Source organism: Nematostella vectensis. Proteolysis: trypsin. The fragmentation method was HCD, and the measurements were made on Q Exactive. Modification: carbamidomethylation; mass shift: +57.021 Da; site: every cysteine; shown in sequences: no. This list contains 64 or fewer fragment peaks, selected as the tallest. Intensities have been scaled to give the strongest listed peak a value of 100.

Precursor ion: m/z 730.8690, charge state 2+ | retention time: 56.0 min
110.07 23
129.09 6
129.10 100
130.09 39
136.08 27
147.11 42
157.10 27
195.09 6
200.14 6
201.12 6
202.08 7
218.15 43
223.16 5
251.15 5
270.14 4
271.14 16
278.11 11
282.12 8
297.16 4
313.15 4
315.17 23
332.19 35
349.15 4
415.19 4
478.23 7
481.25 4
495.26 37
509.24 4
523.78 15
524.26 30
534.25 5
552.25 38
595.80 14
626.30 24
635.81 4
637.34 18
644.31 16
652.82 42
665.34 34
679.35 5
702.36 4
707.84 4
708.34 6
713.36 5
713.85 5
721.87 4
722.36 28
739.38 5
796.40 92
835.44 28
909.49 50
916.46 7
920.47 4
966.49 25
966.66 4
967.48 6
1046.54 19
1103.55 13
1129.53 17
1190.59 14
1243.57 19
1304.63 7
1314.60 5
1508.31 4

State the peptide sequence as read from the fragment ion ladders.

The 2+ precursor ion, m/z 730.8690, has neutral mass 1459.723 Da.

From a start of water plus a proton (19.018), the y ions read from the C-terminal end:
y1 147.11: +128.09 = K
y2 218.15: +71.04 = A
y3 332.19: +114.04 = N
y4 495.26: +163.07 = Y
y5 626.30: +131.04 = M
y6 739.38: +113.08 = L/I
y7 796.40: +57.02 = G
y8 909.49: +113.09 = L/I
y9 1046.54: +137.05 = H
y10 1103.55: +57.01 = G
y11 1190.59: +87.04 = S
y12 1304.63: +114.04 = N
Between the last y ion and the whole peptide (MH+): 156.10 = a gap (could be R, or G + V, in either order)

The b series goes from the N-terminus, and its starting value is a proton (1.007):
b(n) 157.10: +156.09 = a gap (could be R, or G + V, in either order)
b(n) 271.14: +114.04 = N
b(n) 415.19: +144.05 = a gap (could be G + S, in either order)
b(n) 552.25: +137.06 = H
b(n) 665.34: +113.09 = L/I
b(n) 722.36: +57.02 = G
b(n) 835.44: +113.08 = L/I
b(n) 966.49: +131.05 = M

So far the sequence reads (156.09 Da)NSGHLGLMYNAK, with masses in place of the unread parts. L stands for leucine or isoleucine, which have the same mass.

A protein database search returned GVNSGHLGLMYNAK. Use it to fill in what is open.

GV weighs 156.090, for the gap of 156.09.
Peptide mass: 1459.724 Da (calculated).

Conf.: 99%
Marked peaks: 147.11 (y1); 218.15 (y2); 332.19 (y3); 495.26 (y4); 626.30 (y5); 739.38 (y6); 796.40 (y7); 909.49 (y8); 1046.54 (y9); 523.78 (y9++); 1103.55 (y10); 1190.59 (y11); 595.80 (y11++); 1304.63 (y12); 652.82 (y12++); 702.36 (y13++); 157.10 (b2); 271.14 (b3); 415.19 (b5); 552.25 (b6); 665.34 (b7); 722.36 (b8); 835.44 (b9); 966.49 (b10); 1129.53 (b11); 1243.57 (b12); 130.09 (y1-NH3); 200.14 (y2-H2O); 201.12 (y2-NH3); 315.17 (y3-NH3); 478.23 (y4-NH3); 644.31 (y12-NH3++); 534.25 (b6-H2O); 129.10 (a2); 524.26 (a6); 637.34 (a7); 721.87 (precursor-H2O++); 195.09 (internal GH); 202.08 (internal NS); 223.16 (internal HL-CO); 251.15 (internal HL); 278.11 (internal YN); 282.12 (internal SGH); 349.15 (internal YNA); 110.07 (imm(H)); 136.08 (imm(Y))